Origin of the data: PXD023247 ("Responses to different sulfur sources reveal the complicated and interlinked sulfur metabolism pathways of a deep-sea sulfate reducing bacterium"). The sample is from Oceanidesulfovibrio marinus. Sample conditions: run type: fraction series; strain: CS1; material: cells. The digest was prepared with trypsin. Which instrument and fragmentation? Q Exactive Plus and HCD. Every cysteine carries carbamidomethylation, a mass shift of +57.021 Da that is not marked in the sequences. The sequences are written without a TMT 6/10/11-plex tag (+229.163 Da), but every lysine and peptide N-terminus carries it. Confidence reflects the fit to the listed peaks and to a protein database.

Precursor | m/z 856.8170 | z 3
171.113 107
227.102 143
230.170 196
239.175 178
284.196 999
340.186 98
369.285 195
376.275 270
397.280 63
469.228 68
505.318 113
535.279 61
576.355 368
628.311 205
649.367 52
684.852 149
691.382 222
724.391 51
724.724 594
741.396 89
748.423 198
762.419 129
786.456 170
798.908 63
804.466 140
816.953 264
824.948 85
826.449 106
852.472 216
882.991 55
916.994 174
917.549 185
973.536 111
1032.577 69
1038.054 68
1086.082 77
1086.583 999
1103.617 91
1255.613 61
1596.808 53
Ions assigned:
376.28,y1 +K
505.32,y2 +E
576.36,y3 +A
691.38,y4 +D
804.47,y5 +L
917.55,y6 +L
1032.58,y7 +D
1103.62,y8 +A
826.45,b13^2
882.99,b14^2 +L
786.46,y5-18
1086.58,y8-17
284.20,internal GLL
340.19,internal LPE
469.23,internal PEIE
230.17,intact tag
Candidates, best first:
1. LGLLPEIEAHYADLLDAEK 0.90
PTMs: only the fixed ones | Chemical formula: C112[13C]8H192N24[15N]2O35 | Theoretical neutral mass: 2567.4253 Da | Mass error: +1.5 ppm | Explained intensity: 55% | Cleavages seen: 8 of 18 | From protein: ATP synthase subunit delta (atpH, A0ABX6NIG0) | Protein's organism: Oceanidesulfovibrio marinus | Neutral mass: 2567.429 Da | Order not fixed by the main ion series: L1-Y11